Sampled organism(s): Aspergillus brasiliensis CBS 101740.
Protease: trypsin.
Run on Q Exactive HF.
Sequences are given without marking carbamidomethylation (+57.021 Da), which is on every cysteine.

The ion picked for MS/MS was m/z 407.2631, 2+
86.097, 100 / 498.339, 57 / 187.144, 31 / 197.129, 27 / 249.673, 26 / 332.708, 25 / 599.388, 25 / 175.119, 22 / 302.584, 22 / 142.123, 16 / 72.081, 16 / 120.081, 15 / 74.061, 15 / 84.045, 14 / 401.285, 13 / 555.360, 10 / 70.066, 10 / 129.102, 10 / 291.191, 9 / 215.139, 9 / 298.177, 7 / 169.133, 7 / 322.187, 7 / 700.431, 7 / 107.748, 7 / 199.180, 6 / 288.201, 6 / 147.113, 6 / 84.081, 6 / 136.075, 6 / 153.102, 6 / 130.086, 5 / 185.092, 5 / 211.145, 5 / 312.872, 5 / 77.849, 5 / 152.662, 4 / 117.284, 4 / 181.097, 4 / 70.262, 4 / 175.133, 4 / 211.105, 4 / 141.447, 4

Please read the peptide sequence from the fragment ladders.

A neutral mass of 812.512 Da follows from the precursor at m/z 407.2631 with charge 2+.

y fragments, read from the C-terminus, starting with one water and one proton (19.018):
y1 175.119: +156.101 = R
y2 288.201: +113.082 = L/I
y3 401.285: +113.084 = L/I
y4 498.339: +97.054 = P
y5 599.388: +101.049 = T
y6 700.431: +101.043 = T
Delta (MH+ - last y): 113.09 = L/I

Peptide match LTTPLIR; calc. mass 812.512 Da. The masses do not tell L from I, so that choice is not read from the ladders.

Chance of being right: 99%
Assignments:
m/z 70.066: immonium P
m/z 74.061: immonium T
m/z 86.097: immonium L/I
m/z 175.119: y1
m/z 187.144: a2
m/z 197.129: b2-H2O
m/z 211.145: PL internal
m/z 215.139: b2
m/z 249.673: y4++
m/z 288.201: y2
m/z 291.191: y5-H2O++
m/z 298.177: b3-H2O
m/z 401.285: y3
m/z 498.339: y4
m/z 599.388: y5
m/z 700.431: y6